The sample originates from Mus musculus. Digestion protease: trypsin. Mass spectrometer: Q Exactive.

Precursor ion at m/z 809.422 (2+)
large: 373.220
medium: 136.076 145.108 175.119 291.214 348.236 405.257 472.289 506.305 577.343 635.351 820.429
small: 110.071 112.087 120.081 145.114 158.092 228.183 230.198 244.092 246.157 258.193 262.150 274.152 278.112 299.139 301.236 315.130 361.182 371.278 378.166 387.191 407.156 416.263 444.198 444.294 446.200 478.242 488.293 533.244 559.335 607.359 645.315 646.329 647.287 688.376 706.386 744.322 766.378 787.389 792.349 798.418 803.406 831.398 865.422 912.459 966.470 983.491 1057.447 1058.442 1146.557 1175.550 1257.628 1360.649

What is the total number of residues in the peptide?
Residue count: 12.

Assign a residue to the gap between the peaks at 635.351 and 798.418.
The gap is 163.067, which matches tyrosine (Y), residue mass 163.063.

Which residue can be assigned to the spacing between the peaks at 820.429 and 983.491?
Observed difference: 163.062. Matching residue: tyrosine (Y). Residue mass: 163.063.

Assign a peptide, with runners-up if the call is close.
[+144.1021]-IS[+27.9949]VYYNEATGGK[+144.1021]
Confidence in the match: highly likely, 90%

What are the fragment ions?
136.076: imm Y, 145.108: tag ion, 230.198: a1, 244.092: internal-NE, 258.193: b1, 278.112: internal-YN, 291.214: y1, 315.130: internal-NEA, 348.236: y2, 373.220: b2, 378.166: internal-S[+27.9949]VY, 405.257: y3, 407.156: internal-YNE, 444.294: a3, 472.289: b3, 488.293: y4-18, 506.305: y4, 559.335: y5-18, 577.343: y5, 607.359: a4, 635.351: b4, 688.376: y6-18, 706.386: y6, 798.418: b5, 803.406: y7-17, 820.429: y7, 912.459: b6, 966.470: y8-17, 983.491: y8, 1146.557: y9, 1360.649: y11

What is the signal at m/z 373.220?
m/z 373.220 is identified as b2, representing the first 2 residues (IS), charge 1+.

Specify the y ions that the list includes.
y1, y2, y3, y4, y5, y6, y7, y8, y9 and y11.

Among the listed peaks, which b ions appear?
b1, b2, b3, b4, b5 and b6.